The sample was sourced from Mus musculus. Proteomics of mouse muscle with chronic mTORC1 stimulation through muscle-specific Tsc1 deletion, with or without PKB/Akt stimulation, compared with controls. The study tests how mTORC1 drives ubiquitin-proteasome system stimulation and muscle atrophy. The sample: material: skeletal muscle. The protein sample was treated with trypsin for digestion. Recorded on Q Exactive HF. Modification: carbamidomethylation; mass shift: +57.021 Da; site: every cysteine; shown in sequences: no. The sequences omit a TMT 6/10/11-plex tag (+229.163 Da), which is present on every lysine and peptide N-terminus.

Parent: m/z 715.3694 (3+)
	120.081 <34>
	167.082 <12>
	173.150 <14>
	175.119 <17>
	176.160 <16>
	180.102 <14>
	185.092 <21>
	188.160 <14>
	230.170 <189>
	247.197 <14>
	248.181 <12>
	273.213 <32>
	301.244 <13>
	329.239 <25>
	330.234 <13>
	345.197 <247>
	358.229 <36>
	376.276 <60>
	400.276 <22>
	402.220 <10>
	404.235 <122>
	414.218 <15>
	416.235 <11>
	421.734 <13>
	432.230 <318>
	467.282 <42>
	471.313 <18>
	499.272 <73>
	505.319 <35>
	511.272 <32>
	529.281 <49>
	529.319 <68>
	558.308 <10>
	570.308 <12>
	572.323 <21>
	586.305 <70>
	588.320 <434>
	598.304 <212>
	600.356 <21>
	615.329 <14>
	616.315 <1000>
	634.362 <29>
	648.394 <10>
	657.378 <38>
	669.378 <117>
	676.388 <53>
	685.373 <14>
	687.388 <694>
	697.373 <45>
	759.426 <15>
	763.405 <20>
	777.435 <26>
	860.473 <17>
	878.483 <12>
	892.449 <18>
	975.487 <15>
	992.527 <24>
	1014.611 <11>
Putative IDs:
  VAEFTTNLM(+15.99)EEEEK | 90%
Cleavages seen: 12 of 13
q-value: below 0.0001
Organism: Mus musculus
Order taken from the database: L8-M9
Fragment ions:
376.276  y1
505.319  y2
634.362  y3
763.405  y4
892.449  y5
329.239  b1
400.276  b2
529.319  b3
676.388  b4
777.435  b5
878.483  b6
992.527  b7
975.487  y6-CH4SO
759.426  b5-H2O
860.473  b6-H2O
301.244  a1
648.394  a4
120.081  immonium F
230.170  whole tag